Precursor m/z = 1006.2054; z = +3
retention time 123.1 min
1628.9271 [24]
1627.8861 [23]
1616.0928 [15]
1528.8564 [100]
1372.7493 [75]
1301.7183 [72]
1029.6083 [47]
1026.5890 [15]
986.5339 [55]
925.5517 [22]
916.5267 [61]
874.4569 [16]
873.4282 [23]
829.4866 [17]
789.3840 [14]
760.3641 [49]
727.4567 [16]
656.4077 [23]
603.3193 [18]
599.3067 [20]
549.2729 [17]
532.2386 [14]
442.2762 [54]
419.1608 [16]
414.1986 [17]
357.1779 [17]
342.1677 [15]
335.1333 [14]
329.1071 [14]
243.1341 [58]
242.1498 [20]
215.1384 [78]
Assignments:
ion	m/z
y5+	603.3193
y7+ +LI	829.4866
y8+ +S	916.5267
y9+ +L	1029.6083
y12+ +GSQ	1301.7183
y13+ +A	1372.7493
y15+ +GV	1528.8564
y16+ +V	1627.8861
b2+ +LE	243.1341
b3+ +N	357.1779
b4+ +G	414.1986
a2+	215.1384
internal-QL	242.1498
internal-NGY	335.1333
Candidates:
1. LENGYTLDELGALVGVAGSQLSLIENGKR: 90%
Modified residues: none; Formula: C131H218N36O45; Monoisotopic mass: 3015.5877 Da; Mass error: +2.2 ppm; Intensity explained: 59%; Backbone bonds with an ion: 11 of 28; Order not shown by the fragments: L1-E2, Y5-L13, G15-V16, G18-Q20, E25-R29

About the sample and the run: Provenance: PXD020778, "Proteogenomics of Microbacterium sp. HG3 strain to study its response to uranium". organism=Microbacterium sp. Conditions of this sample: strain: HG3. The proteins were cleaved with trypsin. Spectra from Q Exactive HF.